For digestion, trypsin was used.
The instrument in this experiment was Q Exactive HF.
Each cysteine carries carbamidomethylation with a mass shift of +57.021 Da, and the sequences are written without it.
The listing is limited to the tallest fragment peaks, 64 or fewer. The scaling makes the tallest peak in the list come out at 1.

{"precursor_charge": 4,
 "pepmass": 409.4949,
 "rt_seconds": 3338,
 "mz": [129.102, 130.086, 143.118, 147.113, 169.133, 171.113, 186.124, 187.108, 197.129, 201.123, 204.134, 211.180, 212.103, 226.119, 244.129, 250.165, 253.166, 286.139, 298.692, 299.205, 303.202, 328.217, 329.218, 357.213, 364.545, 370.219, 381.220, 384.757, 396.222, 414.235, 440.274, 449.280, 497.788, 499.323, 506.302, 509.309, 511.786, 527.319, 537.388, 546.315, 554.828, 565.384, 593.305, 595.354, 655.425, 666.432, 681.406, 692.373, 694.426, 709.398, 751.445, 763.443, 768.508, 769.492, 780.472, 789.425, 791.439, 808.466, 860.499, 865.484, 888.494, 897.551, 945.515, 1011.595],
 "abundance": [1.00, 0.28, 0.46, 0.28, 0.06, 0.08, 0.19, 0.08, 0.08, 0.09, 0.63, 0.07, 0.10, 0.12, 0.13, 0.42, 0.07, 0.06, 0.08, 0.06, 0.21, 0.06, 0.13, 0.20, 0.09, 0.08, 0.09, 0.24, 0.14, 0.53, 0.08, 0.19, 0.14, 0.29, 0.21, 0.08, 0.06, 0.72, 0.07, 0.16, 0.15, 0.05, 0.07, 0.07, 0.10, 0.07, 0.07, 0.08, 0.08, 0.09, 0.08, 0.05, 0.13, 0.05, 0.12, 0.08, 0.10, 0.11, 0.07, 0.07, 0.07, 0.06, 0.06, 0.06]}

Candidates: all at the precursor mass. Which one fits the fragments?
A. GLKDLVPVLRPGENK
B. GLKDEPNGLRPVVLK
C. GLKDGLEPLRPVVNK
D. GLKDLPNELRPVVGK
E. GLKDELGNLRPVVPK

Answer: D

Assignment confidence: confident, 99%
Peak assignments:
129.102: y1-H2O
527.319: b5
204.134: y2
414.235: b4
143.118: a2
250.165: y5(2+)
499.323: y5
130.086: y1-NH3
147.113: y1
384.757: y7(2+)
506.302: y9(2+)
303.202: y3
357.213: internal-LKD
186.124: y2-H2O
449.280: y8(2+)
546.315: y10-NH3(2+)
554.828: y10(2+)
396.222: b4-H2O
497.788: y9-NH3(2+)
244.129: internal-KD
768.508: y7
780.472: y14-H2O(2+)
212.103: internal-PN
655.425: y6
440.274: y8-H2O(2+)
187.108: y2-NH3
509.309: b5-H2O
197.129: internal-PV
370.219: y10(3+)
171.113: b2
1011.595: y9
328.217: y6(2+)
169.133: internal-PV-CO
897.551: y8
299.205: b3